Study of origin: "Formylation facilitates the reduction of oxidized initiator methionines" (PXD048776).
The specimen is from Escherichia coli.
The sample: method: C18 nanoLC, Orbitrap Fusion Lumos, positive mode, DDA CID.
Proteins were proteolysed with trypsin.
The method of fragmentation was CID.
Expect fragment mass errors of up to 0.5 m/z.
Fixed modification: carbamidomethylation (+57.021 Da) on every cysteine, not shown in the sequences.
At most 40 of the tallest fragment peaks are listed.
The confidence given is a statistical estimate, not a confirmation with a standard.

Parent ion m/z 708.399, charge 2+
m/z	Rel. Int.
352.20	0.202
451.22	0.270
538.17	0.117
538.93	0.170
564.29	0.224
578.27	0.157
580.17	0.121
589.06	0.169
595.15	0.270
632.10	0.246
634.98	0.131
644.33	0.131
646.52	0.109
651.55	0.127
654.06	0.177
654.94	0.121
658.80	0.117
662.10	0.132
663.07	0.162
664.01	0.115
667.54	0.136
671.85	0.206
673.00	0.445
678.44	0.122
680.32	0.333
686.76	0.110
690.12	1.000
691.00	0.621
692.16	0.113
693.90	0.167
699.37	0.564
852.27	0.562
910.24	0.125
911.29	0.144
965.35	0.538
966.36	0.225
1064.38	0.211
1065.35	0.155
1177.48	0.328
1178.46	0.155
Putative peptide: [Delta:H(2)C(2)]-LVLVLNCGSSSLK
Posterior probability: 85%
Other contenders: -
Modified residues: an acetaldehyde adduct on the N-terminus | Calculated mass: 1414.7854 Da | Matched intensity: 39% | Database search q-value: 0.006 | Protein match: Acetate kinase (ackA, P0A6A5) | Position in protein: 5-17 | Taxon: Escherichia coli | Precursor neutral mass: 1414.783 Da | Order not shown by the fragments: L1-V2, G8-K13
Peak annotations:
- y6, 578.27
- y8, 852.27
- y9, 965.35
- y10, 1064.38
- y11, 1177.48
- b3, 352.20
- b4, 451.22
- b5, 564.29
- b6, 678.44
- p-H2O(2+), 699.37
- y9+i, 966.36
- y10+i, 1065.35
- y11+i, 1178.46